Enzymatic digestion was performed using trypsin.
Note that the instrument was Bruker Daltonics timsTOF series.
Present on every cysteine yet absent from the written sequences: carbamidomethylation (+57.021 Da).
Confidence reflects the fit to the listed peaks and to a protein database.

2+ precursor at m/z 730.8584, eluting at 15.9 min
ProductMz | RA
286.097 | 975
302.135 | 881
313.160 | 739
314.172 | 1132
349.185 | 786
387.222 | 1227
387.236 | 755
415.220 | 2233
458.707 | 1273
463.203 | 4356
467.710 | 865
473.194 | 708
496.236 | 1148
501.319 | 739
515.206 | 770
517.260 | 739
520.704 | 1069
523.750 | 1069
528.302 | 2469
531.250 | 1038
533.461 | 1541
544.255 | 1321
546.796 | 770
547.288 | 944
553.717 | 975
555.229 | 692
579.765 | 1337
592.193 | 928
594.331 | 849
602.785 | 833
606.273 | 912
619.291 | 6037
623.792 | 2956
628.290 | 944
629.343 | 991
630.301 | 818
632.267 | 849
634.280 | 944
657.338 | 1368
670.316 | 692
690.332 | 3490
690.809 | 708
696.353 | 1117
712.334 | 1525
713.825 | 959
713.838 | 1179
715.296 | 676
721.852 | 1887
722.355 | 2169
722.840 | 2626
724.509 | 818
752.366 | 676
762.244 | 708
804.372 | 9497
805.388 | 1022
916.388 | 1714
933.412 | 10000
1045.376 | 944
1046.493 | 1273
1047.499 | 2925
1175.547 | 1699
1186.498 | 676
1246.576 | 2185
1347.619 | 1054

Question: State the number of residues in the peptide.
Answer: The peptide has 12 residues.

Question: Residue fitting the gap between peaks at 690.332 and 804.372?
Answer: The observed gap, 114.040, agrees with the residue mass of asparagine (N), 114.043.

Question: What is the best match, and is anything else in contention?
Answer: LTAEIENAK[+27.9949]CQR
Confidence: probable, 90%

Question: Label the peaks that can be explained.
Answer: internal TAE (302.14); a4 (387.22); b4 (415.22); y7-NH3²⁺ (458.71); y3 (463.20); y8²⁺ (523.75); b5 (528.30); y9-NH3²⁺ (579.77); y4 (619.29); y10²⁺ (623.79); a6 (629.34); b6 (657.34); y5 (690.33); parent-H2O²⁺ (721.85); parent-NH3²⁺ (722.36); y6 (804.37); y7-NH3 (916.39); y7 (933.41); y8 (1046.49); y9 (1175.55); y10 (1246.58); y11 (1347.62)

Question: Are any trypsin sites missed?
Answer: No.

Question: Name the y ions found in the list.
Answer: y3, y4, y5, y6, y7, y8, y9, y10 and y11.

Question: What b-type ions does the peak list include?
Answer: b4, b5 and b6.

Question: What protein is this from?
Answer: Keratin, type II cuticular Hb5 (KRT85, P78386), residues 349 to 360.